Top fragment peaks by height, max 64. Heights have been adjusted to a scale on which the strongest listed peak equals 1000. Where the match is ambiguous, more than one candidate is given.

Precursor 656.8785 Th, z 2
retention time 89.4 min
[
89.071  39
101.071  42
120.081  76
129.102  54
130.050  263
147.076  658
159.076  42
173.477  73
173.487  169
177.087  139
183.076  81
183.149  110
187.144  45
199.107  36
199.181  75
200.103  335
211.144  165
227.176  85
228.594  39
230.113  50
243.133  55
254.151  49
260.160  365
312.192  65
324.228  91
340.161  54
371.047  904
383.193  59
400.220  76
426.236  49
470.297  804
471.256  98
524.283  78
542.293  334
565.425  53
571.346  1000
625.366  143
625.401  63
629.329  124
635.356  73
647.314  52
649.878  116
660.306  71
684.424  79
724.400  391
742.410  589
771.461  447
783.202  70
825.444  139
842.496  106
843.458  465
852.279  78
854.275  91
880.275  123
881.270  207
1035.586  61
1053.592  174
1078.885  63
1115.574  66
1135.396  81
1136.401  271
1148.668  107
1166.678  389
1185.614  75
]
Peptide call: AQISAASITPLLQ
Match probability: 99%
Modified residues: none
Elemental formula: C58H101N15O19
Precursor mass error: +2.0 ppm
Backbone bonds with an ion: 9 of 12
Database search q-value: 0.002
Source protein: Cell division cycle and apoptosis regulator protein 1 (CCAR1, Q8IX12)
Taxon: Homo sapiens
Precursor neutral mass: 1311.742 Da
Residues whose order the peaks leave open: A1-Q2, I3-S4, P10-L11
Ions assigned: 571.346 (y5+); 470.297 (y4+); 147.076 (y1+); 742.410 (b8+); 843.458 (b9+); 771.461 (y7+); 724.400 (b8-H2O+); 1166.678 (b12+); 260.160 (y2+); 200.103 (b2+); 542.293 (b6+); 130.050 (y1-NH3+); 1053.592 (b11+); 211.144 (int. PL); 825.444 (b9-H2O+); 629.329 (b7+); 183.149 (int. PL-CO); 1148.668 (b12-H2O+); 842.496 (y8+); 471.256 (b5+); 324.228 (int. PLL); 227.176 (int. LL); 183.076 (b2-NH3+); 684.424 (y6+); 524.283 (b6-H2O+); 400.220 (b4+); 199.181 (int. LL-CO); 312.192 (int. ITP); 1035.586 (b11-H2O+); 383.193 (b4-NH3+); 243.133 (y2-NH3+); 230.113 (int. SAA); 159.076 (int. SA); 101.071 (immonium Q); 199.107 (int. TP)

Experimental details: Material from Homo sapiens was analysed. Digestion: none; peptides measured without protease treatment. Instrument: Orbitrap Fusion.